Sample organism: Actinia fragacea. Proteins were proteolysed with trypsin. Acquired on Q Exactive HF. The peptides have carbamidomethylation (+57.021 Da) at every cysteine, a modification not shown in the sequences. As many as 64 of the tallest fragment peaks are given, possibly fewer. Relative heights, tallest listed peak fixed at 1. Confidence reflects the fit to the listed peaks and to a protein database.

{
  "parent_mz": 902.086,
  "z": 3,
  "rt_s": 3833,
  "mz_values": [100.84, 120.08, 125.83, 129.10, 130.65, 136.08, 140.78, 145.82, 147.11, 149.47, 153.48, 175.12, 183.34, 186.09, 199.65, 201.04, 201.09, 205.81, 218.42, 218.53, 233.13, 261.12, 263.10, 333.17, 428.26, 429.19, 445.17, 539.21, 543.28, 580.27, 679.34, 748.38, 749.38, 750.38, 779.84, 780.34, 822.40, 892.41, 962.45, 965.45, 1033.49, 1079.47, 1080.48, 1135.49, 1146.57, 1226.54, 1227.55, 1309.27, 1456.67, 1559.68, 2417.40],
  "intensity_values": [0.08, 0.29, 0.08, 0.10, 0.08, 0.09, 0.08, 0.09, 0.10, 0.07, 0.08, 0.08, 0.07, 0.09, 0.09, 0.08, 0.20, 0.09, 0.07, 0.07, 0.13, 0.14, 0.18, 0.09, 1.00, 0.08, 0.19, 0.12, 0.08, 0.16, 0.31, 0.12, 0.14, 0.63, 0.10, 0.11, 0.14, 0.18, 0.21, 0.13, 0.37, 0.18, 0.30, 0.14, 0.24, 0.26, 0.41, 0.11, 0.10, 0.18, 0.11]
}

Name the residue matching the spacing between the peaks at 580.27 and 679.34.
The gap comes to 99.07. The residue that fits is valine (V), residue mass 99.07.

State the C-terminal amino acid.
Residue: arginine (R).

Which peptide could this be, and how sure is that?
[Acetyl]-ASLHEVAPDALPYYDQGYEDPGVR, 99%

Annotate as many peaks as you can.
  136.08 Y immonium
  175.12 y1
  186.09 int. QG
  201.09 b2
  233.13 int. PY-CO
  261.12 int. PY
  428.26 y4
  539.21 int. PYYD
  543.28 y5
  580.27 b5
  679.34 b6
  750.38 b7
  779.84 y13++
  780.34 y13++ isotope
  892.41 y8
  962.45 b9
  1033.49 b10
  1135.49 y10
  1146.57 b11

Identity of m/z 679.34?
The ion b6 accounts for m/z 679.34: the first 6 residues (ASLHEV), charge 1+.

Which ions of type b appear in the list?
b2, b5, b6, b7, b9, b10 and b11.

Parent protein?
Pre-mRNA-splicing factor SPF27 (LOC116305358, A0A6P8IZ86, Actinia tenebrosa), residues 2 to 25.